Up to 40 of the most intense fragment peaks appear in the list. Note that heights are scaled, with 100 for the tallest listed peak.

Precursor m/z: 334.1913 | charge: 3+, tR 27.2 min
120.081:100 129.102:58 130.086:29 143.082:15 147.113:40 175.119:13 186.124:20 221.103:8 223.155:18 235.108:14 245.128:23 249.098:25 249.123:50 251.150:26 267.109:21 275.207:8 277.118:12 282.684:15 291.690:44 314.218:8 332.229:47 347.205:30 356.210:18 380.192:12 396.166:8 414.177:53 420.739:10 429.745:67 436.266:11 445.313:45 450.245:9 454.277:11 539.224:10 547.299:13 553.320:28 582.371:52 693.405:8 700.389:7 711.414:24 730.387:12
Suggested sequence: (carb)-VFEHIGKK
Estimated confidence: near certain
Could also be: -
Chemical formula: C46H73N13O12 | Calculated monoisotopic mass: 999.5502 Da | Precursor error: +1.9 ppm | Bonds covered: 7 of 7 | Source protein: Catalase (CAT, P04040) | Species: Homo sapiens | Measured neutral mass: 999.552 Da
Interpreted peaks: 120.081 -> imm. F; 429.745 -> y7++; 129.102 -> y1-H2O; 414.177 -> internal-FEH; 582.371 -> y5; 249.123 -> internal-FE-CO; 332.229 -> y3; 445.313 -> y4; 291.690 -> y5++; 147.113 -> y1; 347.205 -> y6-H2O++; 130.086 -> y1-NH3; 251.150 -> internal-HI; 249.098 -> internal-EH-H2O; 711.414 -> y6; 267.109 -> internal-EH; 186.124 -> internal-GK; 223.155 -> internal-HI-CO; 356.210 -> y6++; 143.082 -> b1; 277.118 -> internal-FE; 380.192 -> internal-EHI; 436.266 -> internal-HIGK; 420.739 -> y7-H2O++; 314.218 -> y3-H2O; 396.166 -> internal-FEH-H2O; 275.207 -> y2; 693.405 -> y6-H2O

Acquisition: This one is from Homo sapiens. Sample conditions: clinical group: histologically normal; time: adult; material: natural killer cells; extract: basic reversed-phase peptide fractionation; method: basic reversed-phase fractionation, LTQ Orbitrap Elite; fraction: 01. For digestion, trypsin was used. The peptide ions were fragmented by HCD.